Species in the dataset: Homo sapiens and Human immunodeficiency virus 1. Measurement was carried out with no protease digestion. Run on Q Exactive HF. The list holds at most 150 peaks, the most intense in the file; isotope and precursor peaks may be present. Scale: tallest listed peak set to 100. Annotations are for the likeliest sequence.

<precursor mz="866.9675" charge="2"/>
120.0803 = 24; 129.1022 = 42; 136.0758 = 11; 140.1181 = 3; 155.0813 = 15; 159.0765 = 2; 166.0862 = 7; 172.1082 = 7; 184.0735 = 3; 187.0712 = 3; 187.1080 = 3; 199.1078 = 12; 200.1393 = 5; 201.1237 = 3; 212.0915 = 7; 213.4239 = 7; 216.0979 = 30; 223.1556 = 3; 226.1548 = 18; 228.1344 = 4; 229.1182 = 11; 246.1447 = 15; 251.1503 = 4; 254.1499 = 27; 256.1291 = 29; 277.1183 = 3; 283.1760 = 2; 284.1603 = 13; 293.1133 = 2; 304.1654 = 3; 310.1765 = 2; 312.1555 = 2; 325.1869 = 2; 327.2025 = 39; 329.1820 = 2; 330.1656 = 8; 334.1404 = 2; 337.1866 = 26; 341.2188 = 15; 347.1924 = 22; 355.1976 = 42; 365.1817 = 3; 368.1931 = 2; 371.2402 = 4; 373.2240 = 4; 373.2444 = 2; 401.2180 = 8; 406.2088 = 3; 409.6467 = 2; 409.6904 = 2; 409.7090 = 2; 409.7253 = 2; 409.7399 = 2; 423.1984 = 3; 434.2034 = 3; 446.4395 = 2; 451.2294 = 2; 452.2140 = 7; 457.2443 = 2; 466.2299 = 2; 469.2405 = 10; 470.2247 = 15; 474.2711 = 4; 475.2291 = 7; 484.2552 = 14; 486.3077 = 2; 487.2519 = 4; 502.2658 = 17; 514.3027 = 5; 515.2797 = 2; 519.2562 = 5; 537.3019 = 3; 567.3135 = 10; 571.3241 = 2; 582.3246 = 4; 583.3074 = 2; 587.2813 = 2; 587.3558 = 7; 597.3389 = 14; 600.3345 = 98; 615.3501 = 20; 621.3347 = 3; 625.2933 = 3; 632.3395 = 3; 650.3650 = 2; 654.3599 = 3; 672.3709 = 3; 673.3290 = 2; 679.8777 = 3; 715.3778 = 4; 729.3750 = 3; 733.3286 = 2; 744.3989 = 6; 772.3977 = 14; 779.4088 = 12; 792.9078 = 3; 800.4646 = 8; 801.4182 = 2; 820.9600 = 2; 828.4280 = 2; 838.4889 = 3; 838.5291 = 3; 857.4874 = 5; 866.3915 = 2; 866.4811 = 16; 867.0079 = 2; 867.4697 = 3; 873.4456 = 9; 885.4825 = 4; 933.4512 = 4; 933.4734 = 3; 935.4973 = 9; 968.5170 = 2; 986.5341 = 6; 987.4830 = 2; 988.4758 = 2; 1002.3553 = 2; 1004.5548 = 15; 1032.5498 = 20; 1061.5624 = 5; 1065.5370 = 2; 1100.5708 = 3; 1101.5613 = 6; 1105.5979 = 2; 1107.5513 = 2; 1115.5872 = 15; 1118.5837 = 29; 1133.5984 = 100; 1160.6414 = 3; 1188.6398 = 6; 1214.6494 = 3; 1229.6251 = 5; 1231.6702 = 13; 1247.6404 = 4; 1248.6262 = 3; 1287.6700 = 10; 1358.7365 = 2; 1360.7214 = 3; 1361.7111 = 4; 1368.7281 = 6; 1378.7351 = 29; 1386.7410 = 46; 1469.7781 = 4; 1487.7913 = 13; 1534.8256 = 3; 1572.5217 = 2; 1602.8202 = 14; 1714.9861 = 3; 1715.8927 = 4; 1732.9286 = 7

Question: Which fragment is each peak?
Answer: 246.1447: y2 +NI | 347.1924: y3 +T | 600.3345: y6 +PGV | 729.3750: y7 +E | 933.4734: y9 +GF | 1061.5624: y10 +K | 1118.5837: y11 +G | 1231.6702: y12 +I | 1378.7351: y13 +F | 1534.8256: y15 +GV | 199.1078: b2 +TP | 256.1291: b3 +G | 355.1976: b4 +V | 502.2658: b5 +F | 615.3501: b6 +I | 672.3709: b7 +G | 800.4646: b8 +K | 857.4874: b9 +G | 1004.5548: b10 +F | 1133.5984: b11 +E | 1287.6700: b13 +PG | 1386.7410: b14 +V | 1487.7913: b15 +T | 744.3989: b15++ | 801.4182: b16++ +N | 229.1182: y2-NH3 | 329.1820: y3-H2O | 330.1656: y3-NH3 | 582.3246: y6-H2O | 583.3074: y6-NH3 | 1100.5708: y11-H2O | 1101.5613: y11-NH3 | 1214.6494: y12-NH3 | 1360.7214: y13-H2O | 1361.7111: y13-NH3 | 337.1866: b4-H2O | 484.2552: b5-H2O | 597.3389: b6-H2O | 654.3599: b7-H2O | 1115.5872: b11-H2O | 1368.7281: b14-H2O | 1469.7781: b15-H2O | 792.9078: b16-NH3++ | 228.1344: a3 | 327.2025: a4 | 474.2711: a5 | 587.3558: a6 | 1105.5979: a11 | 1732.9286: precursor | 155.0813: internal PG | 201.1237: internal VT | 216.0979: internal TN | 254.1499: internal PGV | 277.1183: internal FE | 304.1654: internal GVF | 334.1404: internal GFE | 401.2180: internal PGVF | 469.2405: internal PGVTN | 514.3027: internal PGVFI | 571.3241: internal PGVFIG | 120.0803: imm F

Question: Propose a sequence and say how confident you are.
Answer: TPGVFIGKGFEPGVTNI (confidence 0.99)

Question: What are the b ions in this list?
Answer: b2, b3, b4, b5, b6, b7, b8, b9, b10, b11, b13, b14, b15 and b16.